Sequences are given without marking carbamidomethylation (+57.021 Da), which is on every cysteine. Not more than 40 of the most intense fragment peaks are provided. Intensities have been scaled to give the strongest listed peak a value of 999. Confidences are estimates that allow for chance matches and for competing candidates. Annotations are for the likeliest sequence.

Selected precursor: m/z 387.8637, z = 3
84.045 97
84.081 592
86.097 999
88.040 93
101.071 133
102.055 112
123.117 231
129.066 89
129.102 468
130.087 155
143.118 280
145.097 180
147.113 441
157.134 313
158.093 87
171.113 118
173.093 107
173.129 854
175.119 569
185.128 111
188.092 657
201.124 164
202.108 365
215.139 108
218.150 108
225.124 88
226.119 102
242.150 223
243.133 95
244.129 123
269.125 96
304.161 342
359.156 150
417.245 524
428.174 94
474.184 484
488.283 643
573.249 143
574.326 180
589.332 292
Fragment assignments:
84.05,imm. E-18
84.08,imm. K-17
86.10,imm. L/I
88.04,imm. D
102.06,imm. E
145.10,internal TA-28
157.13,internal AL-28
158.09,y(1)-17
173.09,internal TA
173.13,internal VT-28
175.12,y(1)
185.13,internal AL
201.12,internal VT
215.14,internal LE-28
225.12,internal LE-18
226.12,b(2)-18
243.13,internal LE
244.13,b(2)
304.16,y(2)
359.16,b(3)
417.25,y(3)
474.18,b(4)
488.28,y(4)
573.25,b(5)
589.33,y(5)
Rank 1: KDDDVTALER, firm
Mods: none
Calculated mass: 1160.5673 Da
Precursor error: +1.7 ppm
Intensity explained: 67%
Source protein: Neuropeptide-like peptide 36 (nlp-36, Q03561)
Position in protein: 42-51
Protein's organism: Caenorhabditis elegans
Stretches of unproven order: K1-D2

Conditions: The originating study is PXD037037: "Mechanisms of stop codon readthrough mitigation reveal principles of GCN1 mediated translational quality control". Species listed for the study: Caenorhabditis elegans and Homo sapiens. The digesting enzyme was trypsin. The fragmentation method was HCD, and the measurements were made on Q Exactive HF.